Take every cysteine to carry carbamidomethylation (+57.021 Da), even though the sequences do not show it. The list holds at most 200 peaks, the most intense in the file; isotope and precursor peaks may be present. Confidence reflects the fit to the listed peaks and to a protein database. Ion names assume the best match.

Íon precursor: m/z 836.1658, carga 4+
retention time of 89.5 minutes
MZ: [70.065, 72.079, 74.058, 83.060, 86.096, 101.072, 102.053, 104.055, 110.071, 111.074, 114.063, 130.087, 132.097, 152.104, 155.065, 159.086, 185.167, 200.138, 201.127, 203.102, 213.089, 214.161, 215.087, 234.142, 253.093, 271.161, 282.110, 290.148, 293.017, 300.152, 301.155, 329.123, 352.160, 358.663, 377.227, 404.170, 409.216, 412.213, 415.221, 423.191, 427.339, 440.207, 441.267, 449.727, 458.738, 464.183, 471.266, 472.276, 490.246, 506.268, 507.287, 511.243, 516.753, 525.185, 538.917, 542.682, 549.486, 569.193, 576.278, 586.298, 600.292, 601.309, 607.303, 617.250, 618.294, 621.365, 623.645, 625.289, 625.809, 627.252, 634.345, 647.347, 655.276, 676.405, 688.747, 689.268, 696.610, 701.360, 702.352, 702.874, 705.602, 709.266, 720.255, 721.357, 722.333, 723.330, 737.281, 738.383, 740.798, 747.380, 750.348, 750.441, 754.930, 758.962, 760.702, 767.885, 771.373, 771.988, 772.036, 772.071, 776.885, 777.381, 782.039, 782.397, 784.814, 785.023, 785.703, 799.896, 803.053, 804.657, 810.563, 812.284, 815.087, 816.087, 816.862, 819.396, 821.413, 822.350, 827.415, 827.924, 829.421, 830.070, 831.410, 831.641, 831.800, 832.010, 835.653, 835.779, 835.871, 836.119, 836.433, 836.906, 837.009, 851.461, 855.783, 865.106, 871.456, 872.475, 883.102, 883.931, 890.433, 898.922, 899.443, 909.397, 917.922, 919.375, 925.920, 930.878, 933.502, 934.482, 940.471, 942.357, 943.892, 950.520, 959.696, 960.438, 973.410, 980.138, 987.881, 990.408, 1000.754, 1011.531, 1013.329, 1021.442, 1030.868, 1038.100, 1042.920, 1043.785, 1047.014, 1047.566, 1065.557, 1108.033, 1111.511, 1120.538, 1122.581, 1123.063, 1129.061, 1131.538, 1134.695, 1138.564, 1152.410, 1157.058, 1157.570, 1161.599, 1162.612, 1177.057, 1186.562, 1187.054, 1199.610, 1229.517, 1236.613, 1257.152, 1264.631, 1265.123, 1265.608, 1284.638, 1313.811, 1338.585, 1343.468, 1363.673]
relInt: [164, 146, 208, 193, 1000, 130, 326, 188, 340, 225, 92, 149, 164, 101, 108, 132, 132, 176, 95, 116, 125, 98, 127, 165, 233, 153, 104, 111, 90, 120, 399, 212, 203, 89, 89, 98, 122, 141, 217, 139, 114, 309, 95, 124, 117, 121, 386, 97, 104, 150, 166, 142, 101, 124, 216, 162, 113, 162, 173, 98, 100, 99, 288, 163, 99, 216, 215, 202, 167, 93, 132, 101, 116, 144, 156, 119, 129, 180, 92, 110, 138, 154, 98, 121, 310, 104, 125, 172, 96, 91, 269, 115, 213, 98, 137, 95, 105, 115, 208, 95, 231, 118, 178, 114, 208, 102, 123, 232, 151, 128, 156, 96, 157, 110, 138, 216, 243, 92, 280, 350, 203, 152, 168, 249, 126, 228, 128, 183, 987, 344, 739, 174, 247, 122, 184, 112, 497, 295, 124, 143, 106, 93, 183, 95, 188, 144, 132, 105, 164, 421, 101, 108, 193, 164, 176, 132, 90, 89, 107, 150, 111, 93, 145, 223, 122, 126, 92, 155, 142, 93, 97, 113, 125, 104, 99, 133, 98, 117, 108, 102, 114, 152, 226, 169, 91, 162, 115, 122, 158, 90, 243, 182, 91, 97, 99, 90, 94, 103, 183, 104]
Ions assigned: none made
Putative peptide: none found
Precursor neutral mass: 3340.634 Da

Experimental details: In terms of species, the sample is from Morus alba. Experimental condition: material: suspension culture cells; extract: total protein, phenol extraction, tryptic digest. Digestion was done with trypsin. MS2 spectra: CID, acquired on 6550 iFunnel Q-TOF LC/MS.